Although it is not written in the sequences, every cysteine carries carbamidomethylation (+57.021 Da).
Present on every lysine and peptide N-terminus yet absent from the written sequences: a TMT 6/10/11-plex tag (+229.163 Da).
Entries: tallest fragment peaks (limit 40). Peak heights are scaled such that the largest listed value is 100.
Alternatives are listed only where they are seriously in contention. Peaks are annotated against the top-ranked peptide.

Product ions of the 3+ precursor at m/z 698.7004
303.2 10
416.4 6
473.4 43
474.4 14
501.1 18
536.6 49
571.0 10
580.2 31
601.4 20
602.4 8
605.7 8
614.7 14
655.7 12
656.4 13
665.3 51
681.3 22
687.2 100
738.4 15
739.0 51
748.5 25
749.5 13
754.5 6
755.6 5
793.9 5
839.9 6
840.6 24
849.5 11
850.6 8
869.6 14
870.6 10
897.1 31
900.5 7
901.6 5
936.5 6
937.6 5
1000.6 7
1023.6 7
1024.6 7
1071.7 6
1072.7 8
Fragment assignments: 536.6 [b9(2+)], 473.4 [y4], 580.2 [b10(2+)], 748.5 [y6], 601.4 [y5], 738.4 [b13-H2O(2+)], 474.4 [y4 13C], 869.6 [b7], 749.5 [y6 13C], 849.5 [y7], 571.0 [b10-H2O(2+)], 303.2 [y2], 602.4 [y5 13C], 850.6 [y7 13C], 1023.6 [y9], 1000.6 [b8], 839.9 [b15(2+)], 1071.7 [b9], 754.5 [b6], 936.5 [y8], 416.4 [y3]
Possible sequences:
1. PTGGIVDMASSTFQGIQR (confidence 0.99)
Calculated monoisotopic mass: 2093.0778 Da; Precursor mass error: +0.7 ppm; Intensity explained: 44%; Cleavages seen: 11 of 17; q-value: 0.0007; Measured neutral mass: 2093.079 Da

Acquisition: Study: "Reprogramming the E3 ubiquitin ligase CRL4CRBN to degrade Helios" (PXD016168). Sample source (organism): Homo sapiens. Experimental condition: run type: fraction series; strain: Jurkat; material: cells; health: T-cell acute lymphoblastic leukemia cell line; time: 4 hours; tmt channels: vehicle (DMSO) x3, ALV1 1 µM, ALV2 1 µM; fraction: 18. The protease used was trypsin. Instrument used: Orbitrap Fusion Lumos. Fragmentation used: CID. Fragment tolerance: 0.5 m/z.